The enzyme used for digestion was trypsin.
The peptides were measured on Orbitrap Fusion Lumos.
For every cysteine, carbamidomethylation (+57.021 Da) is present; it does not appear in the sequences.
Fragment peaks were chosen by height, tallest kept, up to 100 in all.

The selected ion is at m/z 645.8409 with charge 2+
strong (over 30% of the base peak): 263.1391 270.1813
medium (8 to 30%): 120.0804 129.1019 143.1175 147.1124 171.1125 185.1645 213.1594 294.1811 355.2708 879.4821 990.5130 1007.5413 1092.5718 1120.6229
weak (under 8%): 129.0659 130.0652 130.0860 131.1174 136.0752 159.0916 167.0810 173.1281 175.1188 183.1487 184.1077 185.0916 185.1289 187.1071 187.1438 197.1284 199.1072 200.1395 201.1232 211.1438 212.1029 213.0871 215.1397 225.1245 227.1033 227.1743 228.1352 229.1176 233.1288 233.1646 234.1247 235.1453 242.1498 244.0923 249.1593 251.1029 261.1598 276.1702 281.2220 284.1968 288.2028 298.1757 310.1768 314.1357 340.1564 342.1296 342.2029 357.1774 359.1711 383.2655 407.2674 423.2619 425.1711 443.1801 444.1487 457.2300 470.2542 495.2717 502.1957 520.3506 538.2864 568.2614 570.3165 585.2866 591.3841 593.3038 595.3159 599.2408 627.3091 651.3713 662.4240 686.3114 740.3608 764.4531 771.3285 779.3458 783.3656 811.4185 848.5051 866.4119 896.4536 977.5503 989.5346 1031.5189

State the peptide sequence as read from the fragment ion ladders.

A precursor at m/z 645.8409 with charge 2+ means a neutral mass of 1289.667 Da.

y-ion ladder, read starting at the C-terminus, from H2O plus a proton (19.018):
y1 147.1124: +128.0946 = K
y2 294.1811: +147.0687 = F
y3 407.2674: +113.0863 = L/I
y4 520.3506: +113.0832 = L/I
y5 591.3841: +71.0335 = A
y6 662.4240: +71.0399 = A
y7 848.5051: +186.0811 = W
y8 977.5503: +129.0452 = E
y9 1092.5718: +115.0215 = D
Remainder from the last y ion to MH+: 198.10 = tentatively P + T, order unknown

In the b series, reading runs from the N-terminus and begins at a proton (1.007):
b2 199.1072: +198.0999 = tentatively P + T, order unknown
b3 314.1357: +115.0285 = D
b4 443.1801: +129.0444 = E
b 771.3285: +328.1484 = a gap of unknown composition

What the steps support is {198.0999}DEWAALLFK; they leave the rest open. Leu and Ile weigh the same, so both are written L.

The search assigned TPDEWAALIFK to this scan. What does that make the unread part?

- TP: calculated 198.100, observed 198.0999
The peptide's calculated mass is 1289.666 Da.

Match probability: 99%
Labelled peaks: 147.1124 y1, 294.1811 y2, 407.2674 y3, 520.3506 y4, 591.3841 y5, 662.4240 y6, 848.5051 y7, 977.5503 y8, 1092.5718 y9, 595.3159 y10^2, 199.1072 b2, 314.1357 b3, 443.1801 b4, 771.3285 b7, 129.1019 y1-H2O, 130.0860 y1-NH3, 276.1702 y2-H2O, 538.2864 y9-NH3^2, 425.1711 b4-H2O, 866.4119 b8-H2O, 171.1125 a2, 342.1296 internal PDE, 502.1957 internal DEWA, 120.0804 F immonium, 159.0916 W immonium